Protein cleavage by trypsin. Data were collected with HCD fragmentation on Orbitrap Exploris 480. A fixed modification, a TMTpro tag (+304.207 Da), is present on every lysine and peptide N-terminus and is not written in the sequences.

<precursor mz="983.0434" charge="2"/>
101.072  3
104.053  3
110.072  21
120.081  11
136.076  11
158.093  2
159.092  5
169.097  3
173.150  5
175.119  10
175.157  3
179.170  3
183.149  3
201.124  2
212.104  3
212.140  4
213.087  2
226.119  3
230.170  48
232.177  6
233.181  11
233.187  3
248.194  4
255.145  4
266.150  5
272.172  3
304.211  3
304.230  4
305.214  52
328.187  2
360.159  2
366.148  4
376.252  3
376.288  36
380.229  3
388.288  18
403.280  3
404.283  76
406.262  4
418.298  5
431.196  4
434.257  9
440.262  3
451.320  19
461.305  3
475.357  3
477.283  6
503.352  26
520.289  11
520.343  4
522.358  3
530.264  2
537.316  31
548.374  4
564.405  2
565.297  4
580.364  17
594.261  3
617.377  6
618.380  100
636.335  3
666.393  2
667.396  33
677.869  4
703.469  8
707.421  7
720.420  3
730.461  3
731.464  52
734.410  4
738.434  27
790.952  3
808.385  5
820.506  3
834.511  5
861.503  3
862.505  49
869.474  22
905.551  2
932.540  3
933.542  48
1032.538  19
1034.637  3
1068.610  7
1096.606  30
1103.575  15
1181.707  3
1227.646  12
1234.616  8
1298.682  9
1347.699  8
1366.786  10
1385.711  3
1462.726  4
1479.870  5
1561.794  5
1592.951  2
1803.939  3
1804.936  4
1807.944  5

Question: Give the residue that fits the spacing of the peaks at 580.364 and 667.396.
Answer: The gap comes to 87.032. The residue that fits is serine (S), residue mass 87.032.

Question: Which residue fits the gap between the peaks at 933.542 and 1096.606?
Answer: gap=163.064; residue=tyrosine (Y); residue mass=163.063

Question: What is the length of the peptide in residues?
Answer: Length: 12 residues.

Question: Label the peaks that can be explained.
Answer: 580.364 y2 +KE, 667.396 y3 +S, 738.434 y4 +A, 869.474 y5 +M, 1032.538 y6 +Y, 1103.575 y7 +A, 1234.616 y8 +M, 1347.699 y9 +L, 1462.726 y10 +D, 1561.794 y11 +V, 404.283 b1 +V, 503.352 b2 +V, 618.380 b3 +D, 731.464 b4 +L, 862.505 b5 +M, 933.542 b6 +A, 1096.606 b7 +Y, 1227.646 b8 +M, 1298.682 b9 +A, 1385.711 b10 +S, 720.420 y4-H2O, 376.288 a1, 475.357 a2, 703.469 a4, 834.511 a5, 905.551 a6, 1068.610 a7, 328.187 internal-VDL, 360.159 internal-DLM, 366.148 internal-MAY, 431.196 internal-DLMA, 520.343 internal-SK, 104.053 M immonium, 136.076 Y immonium, 305.214 whole tag

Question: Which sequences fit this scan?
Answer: VVDLMAYMASKE
Estimated confidence: 99%
Next best: none

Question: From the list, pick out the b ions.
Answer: b1, b2, b3, b4, b5, b6, b7, b8, b9 and b10.

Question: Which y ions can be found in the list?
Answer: y2, y3, y4, y5, y6, y7, y8, y9, y10 and y11.

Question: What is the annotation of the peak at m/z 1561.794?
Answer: The signal at m/z 1561.794 corresponds to y11, namely the last 11 residues (VDLMAYMASKE), charge 1+.